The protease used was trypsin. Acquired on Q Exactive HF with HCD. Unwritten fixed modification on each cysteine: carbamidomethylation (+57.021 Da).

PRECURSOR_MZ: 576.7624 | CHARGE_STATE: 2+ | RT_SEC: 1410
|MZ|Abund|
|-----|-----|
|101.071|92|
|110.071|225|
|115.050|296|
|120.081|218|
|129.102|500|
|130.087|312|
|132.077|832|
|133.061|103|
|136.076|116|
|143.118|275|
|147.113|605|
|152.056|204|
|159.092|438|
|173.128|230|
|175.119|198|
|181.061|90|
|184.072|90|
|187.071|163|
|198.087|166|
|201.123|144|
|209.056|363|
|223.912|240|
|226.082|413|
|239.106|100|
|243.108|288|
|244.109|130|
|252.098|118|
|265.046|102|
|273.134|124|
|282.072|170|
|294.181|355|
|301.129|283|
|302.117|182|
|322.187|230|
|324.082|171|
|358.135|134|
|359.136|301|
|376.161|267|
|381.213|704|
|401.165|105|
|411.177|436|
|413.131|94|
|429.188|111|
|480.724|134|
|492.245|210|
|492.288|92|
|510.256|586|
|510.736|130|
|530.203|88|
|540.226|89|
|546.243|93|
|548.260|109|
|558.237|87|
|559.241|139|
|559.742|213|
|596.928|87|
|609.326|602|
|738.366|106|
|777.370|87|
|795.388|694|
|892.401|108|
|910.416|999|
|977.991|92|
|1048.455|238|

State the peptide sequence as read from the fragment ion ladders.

The precursor m/z of 576.7624 at charge 2+ translates to a neutral mass of 1151.510 Da.

y ladder, read from the C-terminal end, beginning with water plus a proton (19.018):
y1 147.113: +128.095 = K
y2 294.181: +147.068 = F
y3 381.213: +87.032 = S
y4 510.256: +129.043 = E
y5 609.326: +99.070 = V
y6 738.366: +129.040 = E
y7 795.388: +57.022 = G
y8 910.416: +115.028 = D
Beyond the last y ion, up to the whole peptide (MH+): 242.10 = tentatively N + Q, order unknown

Take a proton (1.007) as the start and read the b series from the N-terminus:
b2 243.108: +242.101 = tentatively N + Q, order unknown
b3 358.135: +115.027 = D

So far the sequence reads [242.101 Da]DGEVESFK, with masses in place of the unread parts.

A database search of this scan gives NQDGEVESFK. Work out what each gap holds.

The gap of 242.101 is NQ, calculated 242.102.
Total: 1151.509 Da calculated, 1151.510 Da from the precursor.

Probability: 0.99
Matched peaks: 101.07 (Q immonium) | 120.08 (F immonium) | 129.10 (y1-H2O+) | 130.09 (y1-NH3+) | 147.11 (y1+) | 187.07 (internal GE) | 226.08 (b2-NH3+) | 243.11 (b2+) | 294.18 (y2+) | 358.14 (b3+) | 381.21 (y3+) | 401.17 (internal DGEV) | 492.25 (y4-H2O+) | 510.26 (y4+) | 510.74 (y9-H2O++) | 609.33 (y5+) | 738.37 (y6+) | 795.39 (y7+) | 892.40 (y8-H2O+) | 910.42 (y8+)